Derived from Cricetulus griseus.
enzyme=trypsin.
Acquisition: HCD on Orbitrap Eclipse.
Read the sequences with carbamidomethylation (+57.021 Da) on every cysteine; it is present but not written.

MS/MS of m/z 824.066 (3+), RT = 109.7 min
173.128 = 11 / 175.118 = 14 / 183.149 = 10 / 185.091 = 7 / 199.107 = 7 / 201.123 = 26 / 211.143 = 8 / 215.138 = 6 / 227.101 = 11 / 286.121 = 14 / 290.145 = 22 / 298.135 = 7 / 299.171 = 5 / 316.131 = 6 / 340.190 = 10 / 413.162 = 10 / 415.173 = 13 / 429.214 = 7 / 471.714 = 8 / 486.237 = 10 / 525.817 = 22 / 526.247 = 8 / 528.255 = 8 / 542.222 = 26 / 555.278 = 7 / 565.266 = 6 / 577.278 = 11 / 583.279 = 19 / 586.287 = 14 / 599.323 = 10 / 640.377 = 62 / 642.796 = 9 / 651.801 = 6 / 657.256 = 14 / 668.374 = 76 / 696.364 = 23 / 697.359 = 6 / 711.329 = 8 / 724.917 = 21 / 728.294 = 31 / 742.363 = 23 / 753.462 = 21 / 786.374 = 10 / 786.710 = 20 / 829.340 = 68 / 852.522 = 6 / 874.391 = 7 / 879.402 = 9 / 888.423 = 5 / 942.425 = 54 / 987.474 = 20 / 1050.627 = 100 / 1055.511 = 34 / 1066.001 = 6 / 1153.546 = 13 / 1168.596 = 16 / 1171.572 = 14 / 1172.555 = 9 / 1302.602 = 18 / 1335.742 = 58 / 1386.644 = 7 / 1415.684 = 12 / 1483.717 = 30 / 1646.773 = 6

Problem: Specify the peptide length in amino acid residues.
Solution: A total of 22 residues.

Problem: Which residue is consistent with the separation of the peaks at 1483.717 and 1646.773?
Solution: The interval measures 163.056 and matches tyrosine (Y), residue mass 163.063.

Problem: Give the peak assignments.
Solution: 175.12 = y1+ +R, 290.15 = y2+ +D, 542.22 = y4+ +HD, 657.26 = y5+ +D, 728.29 = y6+ +A, 829.34 = y7+ +T, 415.17 = y7++, 942.43 = y8+ +L, 471.71 = y8++, 1055.51 = y9+ +L, 528.26 = y9++, 1168.60 = y10+ +L, 1386.64 = y12+ +SM, 1483.72 = y13+ +P, 742.36 = y13++, 1646.77 = y14+ +Y, 1066.00 = y19++, 786.37 = y21+++ +PE, 211.14 = b2+ +LP, 340.19 = b3+ +E, 526.25 = b5+ +AD, 583.28 = b6+ +G, 696.36 = b7+ +I, 987.47 = b9+ +QY, 1171.57 = b11+ +PS, 1302.60 = b12+ +M, 1415.68 = b13+ +L, 879.40 = y15-NH3++, 565.27 = b6-H2O+, 1153.55 = b11-H2O+, 183.15 = a2+, 555.28 = a6+, 185.09 = internal PS, 199.11 = internal PE-CO, 215.14 = internal LT, 227.10 = internal PE, 299.17 = internal GIQ, 316.13 = internal PSM, 429.21 = internal PSML, 786.71 = y21+++ M+1

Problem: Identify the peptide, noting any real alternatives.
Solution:
- LPEADGIQYPSMLLLTADHDDR [98%]
Further peaks fit a co-eluting peptide: TVIPGMPTVIPPGLTR [z=2] - 201.12 = b2+, 599.32 = b6+, 640.38 = y6+, 753.46 = y7+, 852.52 = y8+, 1050.63 = y10+, 1335.74 = y13+